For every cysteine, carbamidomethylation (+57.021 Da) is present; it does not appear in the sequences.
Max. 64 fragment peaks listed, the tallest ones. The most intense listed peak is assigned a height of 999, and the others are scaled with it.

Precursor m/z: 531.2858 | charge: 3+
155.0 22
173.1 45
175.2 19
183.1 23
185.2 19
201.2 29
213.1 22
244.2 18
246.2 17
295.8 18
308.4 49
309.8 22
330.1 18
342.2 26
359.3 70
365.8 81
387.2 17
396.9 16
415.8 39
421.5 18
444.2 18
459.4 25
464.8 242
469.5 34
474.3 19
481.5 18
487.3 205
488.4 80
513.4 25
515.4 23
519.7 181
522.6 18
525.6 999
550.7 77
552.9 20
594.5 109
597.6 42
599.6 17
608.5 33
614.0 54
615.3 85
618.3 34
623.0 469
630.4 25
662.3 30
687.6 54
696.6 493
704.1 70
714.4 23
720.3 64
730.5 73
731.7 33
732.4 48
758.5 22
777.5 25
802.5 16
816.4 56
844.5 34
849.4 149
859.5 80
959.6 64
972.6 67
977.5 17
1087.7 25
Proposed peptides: {"EAFGSKLEDKQALR": "very strong, 99%"}
Modifications: none
Chemical formula: C69H114N20O23
Mass error: -0.6 ppm
Matched intensity: 68%
Bonds covered: 10 of 13
Order not fixed by the main ion series: E1-A2, S5-K6, A12-L13
Fragment annotation: 175.2 (y_1 +R); 359.3 (y_3 +AL); 487.3 (y_4 +Q); 615.3 (y_5 +K); 308.4 (y_5++); 730.5 (y_6 +D); 365.8 (y_6++); 859.5 (y_7 +E); 972.6 (y_8 +L); 594.5 (y_10++ +SK); 623.0 (y_11++ +G); 696.6 (y_12++ +F); 464.8 (y_12+++); 201.2 (b_2 +EA); 977.5 (b_9); 342.2 (y_3-NH3); 183.1 (b_2-H2O); 844.5 (b_8-H2O); 173.1 (a_2); 525.6 (parent-H2O+++); 488.4 (y_4 iso1); 731.7 (y_6 iso1)

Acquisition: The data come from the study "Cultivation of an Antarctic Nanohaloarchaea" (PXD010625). Recorded for this sample: run type: fraction series; organism: Candidatus Nanohaloarchaeum antarcticus with Halorubrum lacusprofundi (enrichment co-culture); material: cells (whole cell protein extract); extract: SDS-PAGE gel slice, in-gel trypsin digest; fraction: gel slice below 52 kDa. The sample was digested using trypsin. Analysis was carried out on Orbitrap Fusion Lumos. MS2 resolution: low (0.5 m/z tolerance).